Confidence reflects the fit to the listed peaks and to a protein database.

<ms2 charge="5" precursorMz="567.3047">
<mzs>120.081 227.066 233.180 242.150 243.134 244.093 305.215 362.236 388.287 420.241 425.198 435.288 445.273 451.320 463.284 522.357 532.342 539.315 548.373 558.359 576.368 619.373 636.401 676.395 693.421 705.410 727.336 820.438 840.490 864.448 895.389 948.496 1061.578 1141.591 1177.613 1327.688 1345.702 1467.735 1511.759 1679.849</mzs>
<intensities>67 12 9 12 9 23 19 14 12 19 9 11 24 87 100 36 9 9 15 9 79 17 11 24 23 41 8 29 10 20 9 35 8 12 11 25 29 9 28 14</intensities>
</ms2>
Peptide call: (tmtpro)-GTLEDQIIQANPALEAFGNAK(tmtpro) + an aluminium ion in place of three protons (+23.958 Da) (site open)
Reliability: 0.90
Precursor neutral mass: 2831.487 Da
Ion assignments:
immonium F: 120.08
int. QI: 242.15
int. LE: 243.13
int. DQ: 244.09
cleaved tag: 305.22
b1: 362.24
a2: 435.29
b2-H2O: 445.27
y1: 451.32
b2: 463.28
y2: 522.36
a3: 548.37
b3-H2O: 558.36
b3: 576.37
y3-NH3: 619.37
y3: 636.40
y4-NH3: 676.40
y4: 693.42
b4: 705.41
b5: 820.44
y5: 840.49
b6: 948.50
b7: 1061.58
y8: 1177.61
y10-H2O: 1327.69
y10: 1345.70

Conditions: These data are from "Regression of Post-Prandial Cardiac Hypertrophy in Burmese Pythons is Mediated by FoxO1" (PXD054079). Organism of origin: Python bivittatus. The sample: material: heart ventricle tissue; mixed: pooled feeding timepoints (TMT multiplex). Enzyme used for proteolysis: trypsin. MS used: Q Exactive HF-X. Fragment peaks have been charge-reduced to 1+ wherever their charge could be determined.